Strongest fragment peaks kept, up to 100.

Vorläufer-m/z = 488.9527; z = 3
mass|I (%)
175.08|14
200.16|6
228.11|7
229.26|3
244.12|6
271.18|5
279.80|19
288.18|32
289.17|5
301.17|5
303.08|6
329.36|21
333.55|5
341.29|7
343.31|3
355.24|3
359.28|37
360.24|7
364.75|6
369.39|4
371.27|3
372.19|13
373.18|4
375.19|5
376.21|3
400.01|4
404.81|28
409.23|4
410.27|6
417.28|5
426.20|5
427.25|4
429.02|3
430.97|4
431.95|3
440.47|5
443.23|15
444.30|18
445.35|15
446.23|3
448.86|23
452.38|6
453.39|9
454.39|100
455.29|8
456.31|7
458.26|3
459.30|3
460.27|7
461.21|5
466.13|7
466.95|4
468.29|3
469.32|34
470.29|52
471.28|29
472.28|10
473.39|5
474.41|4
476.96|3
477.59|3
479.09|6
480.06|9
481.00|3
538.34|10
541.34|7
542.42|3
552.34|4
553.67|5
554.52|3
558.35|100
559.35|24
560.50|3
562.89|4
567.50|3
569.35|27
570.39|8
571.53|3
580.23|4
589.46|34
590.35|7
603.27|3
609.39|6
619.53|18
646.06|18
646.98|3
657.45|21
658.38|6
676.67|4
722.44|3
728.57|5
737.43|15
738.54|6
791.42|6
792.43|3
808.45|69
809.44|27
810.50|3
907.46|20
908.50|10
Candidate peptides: {"INLDIPAAVAQALR": 0.50, "INIDIPAAVAQALR": 0.50}
The I/L forms fit the peaks equally well.
Fragment annotation, assuming the first:
- 175.08: y1
- 200.16: a2
- 228.11: b2
- 279.80: y5(2+)
- 288.18: y2
- 329.36: y6(2+)
- 359.28: y3
- 364.75: y7(2+)
- 404.81: b8(2+)
- 448.86: y9(2+)
- 454.39: b9(2+)
- 469.32: y4-H2O
- 470.29: y4-NH3
- 552.34: b5-NH3
- 558.35: y5
- 559.35: y5 13C
- 569.35: b5
- 570.39: b5 13C
- 589.46: b12(2+)
- 619.53: y12(2+)
- 646.06: b13(2+)
- 657.45: y6
- 658.38: y6 13C
- 737.43: b7
- 738.54: b7 13C
- 808.45: b8
- 809.44: b8 13C
- 907.46: b9
- 908.50: b9 13C

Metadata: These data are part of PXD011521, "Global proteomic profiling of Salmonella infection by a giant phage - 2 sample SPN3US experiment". Digest: trypsin. Measurements were performed with LTQ Orbitrap Velos as the instrument. The fragment scans are low resolution (about ±0.5 m/z).